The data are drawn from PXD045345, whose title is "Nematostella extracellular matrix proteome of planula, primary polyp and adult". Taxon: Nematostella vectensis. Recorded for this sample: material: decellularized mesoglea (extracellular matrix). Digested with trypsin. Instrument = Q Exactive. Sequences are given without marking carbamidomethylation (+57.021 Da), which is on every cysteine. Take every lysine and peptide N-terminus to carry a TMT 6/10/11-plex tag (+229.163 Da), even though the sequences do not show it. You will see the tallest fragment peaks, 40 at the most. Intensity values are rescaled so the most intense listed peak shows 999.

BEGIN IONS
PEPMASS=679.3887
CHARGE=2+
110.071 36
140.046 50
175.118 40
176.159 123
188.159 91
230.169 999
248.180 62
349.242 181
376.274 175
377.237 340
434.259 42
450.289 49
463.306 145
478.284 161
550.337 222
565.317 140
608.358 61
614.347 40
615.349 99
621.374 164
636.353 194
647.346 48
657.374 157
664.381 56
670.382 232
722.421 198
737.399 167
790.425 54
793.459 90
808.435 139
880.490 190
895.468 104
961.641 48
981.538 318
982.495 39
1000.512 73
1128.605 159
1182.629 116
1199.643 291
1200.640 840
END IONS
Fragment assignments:
| m/z | ion |
|---|---|
| 230.169 | intact tag |
| 349.242 | a1 |
| 376.274 | y1 |
| 377.237 | b1 |
| 450.289 | a2 |
| 463.306 | y2 |
| 478.284 | b2 |
| 550.337 | y3 |
| 565.317 | b3 |
| 608.358 | a4 |
| 621.374 | y4 |
| 636.353 | b4 |
| 670.382 | parent-H2O(2+) |
| 722.421 | y5 |
| 737.399 | b5 |
| 790.425 | b6-H2O |
| 793.459 | y6 |
| 808.435 | b6 |
| 880.490 | y7 |
| 895.468 | b7 |
| 981.538 | y8 |
| 982.495 | b8 |
Assignment: FTSATASSK
Estimated confidence: high
Calculated mass: 1356.7655 Da
Precursor error: -1.9 ppm
Bond coverage: 8 of 8
Order not fixed by the main ion series: none